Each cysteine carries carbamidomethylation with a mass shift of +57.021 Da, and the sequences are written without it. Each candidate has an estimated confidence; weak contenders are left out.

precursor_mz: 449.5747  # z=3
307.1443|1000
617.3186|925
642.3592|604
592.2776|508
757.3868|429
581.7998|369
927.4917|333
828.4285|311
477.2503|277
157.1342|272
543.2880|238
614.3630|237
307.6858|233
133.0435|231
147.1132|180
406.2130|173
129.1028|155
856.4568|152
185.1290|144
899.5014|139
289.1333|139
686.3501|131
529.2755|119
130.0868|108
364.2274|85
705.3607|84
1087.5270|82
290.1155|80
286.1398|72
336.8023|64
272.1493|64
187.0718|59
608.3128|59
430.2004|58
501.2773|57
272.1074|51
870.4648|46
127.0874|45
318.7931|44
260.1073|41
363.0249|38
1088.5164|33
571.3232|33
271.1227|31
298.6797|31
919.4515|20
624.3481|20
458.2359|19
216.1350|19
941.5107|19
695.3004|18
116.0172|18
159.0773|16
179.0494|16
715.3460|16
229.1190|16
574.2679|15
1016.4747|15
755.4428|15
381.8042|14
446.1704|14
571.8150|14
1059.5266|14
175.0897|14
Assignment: IASRDVIDAVCK
Probability correct: 0.99
Cleavages seen: 10 of 11
Ions assigned: 129.1028 -> y1-18, 130.0868 -> y1-17, 133.0435 -> C(cam) immonium, 147.1132 -> y1, 157.1342 -> a2, 159.0773 -> int. AS, 185.1290 -> b2, 187.0718 -> int. DA, 229.1190 -> int. ID, 260.1073 -> int. VC, 272.1493 -> b5^2, 286.1398 -> int. DAV, 289.1333 -> y2-18, 290.1155 -> y2-17, 307.1443 -> y2, 406.2130 -> y3, 446.1704 -> int. DAVC, 458.2359 -> int. SRDV, 477.2503 -> y4, 529.2755 -> y9-18^2, 543.2880 -> b5, 574.2679 -> y5-18, 581.7998 -> y10^2, 592.2776 -> y5, 608.3128 -> y11-18^2, 614.3630 -> a6, 617.3186 -> y11^2, 624.3481 -> b6-18, 642.3592 -> b6, 705.3607 -> y6, 755.4428 -> b7, 870.4648 -> b8, 919.4515 -> y8, 941.5107 -> b9

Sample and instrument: The study's record names Leishmania tarentolae and Trypanosoma cruzi strain CL Brener. The proteins underwent trypsin digestion. The data come from Q Exactive.